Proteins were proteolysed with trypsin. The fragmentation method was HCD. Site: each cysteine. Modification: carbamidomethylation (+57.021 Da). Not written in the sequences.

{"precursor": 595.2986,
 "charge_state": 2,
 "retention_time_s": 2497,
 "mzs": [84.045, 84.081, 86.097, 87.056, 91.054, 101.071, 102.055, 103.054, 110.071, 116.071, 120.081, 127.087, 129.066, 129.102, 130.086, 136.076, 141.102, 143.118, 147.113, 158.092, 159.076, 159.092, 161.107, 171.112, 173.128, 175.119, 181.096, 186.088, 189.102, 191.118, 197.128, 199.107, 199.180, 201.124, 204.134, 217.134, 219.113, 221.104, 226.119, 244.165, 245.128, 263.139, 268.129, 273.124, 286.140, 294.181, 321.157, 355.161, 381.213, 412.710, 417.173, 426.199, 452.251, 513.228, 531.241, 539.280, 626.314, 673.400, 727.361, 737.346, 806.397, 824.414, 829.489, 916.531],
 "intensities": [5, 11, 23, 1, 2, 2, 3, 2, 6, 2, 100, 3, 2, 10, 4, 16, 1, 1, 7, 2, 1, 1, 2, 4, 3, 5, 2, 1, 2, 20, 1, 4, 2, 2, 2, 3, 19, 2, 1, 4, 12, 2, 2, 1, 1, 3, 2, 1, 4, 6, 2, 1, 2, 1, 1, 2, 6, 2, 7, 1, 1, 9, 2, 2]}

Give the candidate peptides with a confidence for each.
- FAFPTSSASFK 99%

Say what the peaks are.
y1	147.113
y2	294.181
y3	381.213
y4	452.251
y5	539.280
y6	626.314
y7	727.361
y8	824.414
y8^2+	412.710
b2	219.113
y1-H2O	129.102
y1-NH3	130.086
y8-H2O	806.397
a2	191.118
internal SA	159.076
internal PT-CO	171.112
internal PT-H2O	181.096
internal PT	199.107
internal FP-CO	217.134
internal FP	245.128
internal PTS-H2O	268.129
internal PTS	286.140
internal PTSSAS	531.241
imm. K-NH3	84.081
imm. F	120.081

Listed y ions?
y1, y2, y3, y4, y5, y6, y7 and y8.

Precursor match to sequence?
The calculated value is m/z 595.2980, and the resulting error is +0.9 ppm.

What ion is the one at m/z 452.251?
m/z 452.251, ion y4, the last 4 residues (ASFK), charge 1+.

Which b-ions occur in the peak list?
b2.